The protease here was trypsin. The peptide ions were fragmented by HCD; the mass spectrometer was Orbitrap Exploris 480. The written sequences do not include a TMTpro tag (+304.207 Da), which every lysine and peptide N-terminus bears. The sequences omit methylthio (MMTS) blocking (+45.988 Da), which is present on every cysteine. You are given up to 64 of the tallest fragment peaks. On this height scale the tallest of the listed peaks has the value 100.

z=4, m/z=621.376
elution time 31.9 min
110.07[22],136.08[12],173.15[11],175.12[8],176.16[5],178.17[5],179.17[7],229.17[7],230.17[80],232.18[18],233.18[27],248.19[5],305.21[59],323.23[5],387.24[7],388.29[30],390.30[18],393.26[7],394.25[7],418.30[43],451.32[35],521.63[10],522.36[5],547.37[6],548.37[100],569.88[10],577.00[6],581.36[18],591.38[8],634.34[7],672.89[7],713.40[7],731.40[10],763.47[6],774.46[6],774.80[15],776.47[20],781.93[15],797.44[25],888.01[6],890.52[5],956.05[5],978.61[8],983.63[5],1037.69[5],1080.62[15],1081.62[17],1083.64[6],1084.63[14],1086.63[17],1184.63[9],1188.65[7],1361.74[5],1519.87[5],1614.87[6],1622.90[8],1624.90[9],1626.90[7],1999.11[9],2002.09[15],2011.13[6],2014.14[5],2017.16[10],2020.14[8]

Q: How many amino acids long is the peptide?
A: A total of 11 residues.

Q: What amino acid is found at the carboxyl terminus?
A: K (lysine).

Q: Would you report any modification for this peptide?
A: Modifications to report: none.

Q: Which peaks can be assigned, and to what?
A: {"y1 +K": 451.32, "y2 +P": 548.37, "y4 +GK": 1037.69, "y5²⁺ +T": 569.88, "b1 +L": 418.30, "b2 +Y": 581.36, "b4 +TD": 797.44, "b6²⁺ +KD": 672.89, "a1": 390.30, "TGK internal": 591.38, "imm Y": 136.08, "whole tag": 305.21}

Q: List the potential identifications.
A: LYTDKDTGKPK
Chance of being right: 0.99

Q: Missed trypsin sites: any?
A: Missed after K5; count 1.

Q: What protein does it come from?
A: TATA-binding protein-associated factor 2N (TAF15, Q92804), residues 273 to 283.

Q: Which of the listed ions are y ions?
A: y1, y2, y4 and y5.

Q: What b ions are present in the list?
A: b1, b2, b4 and b6.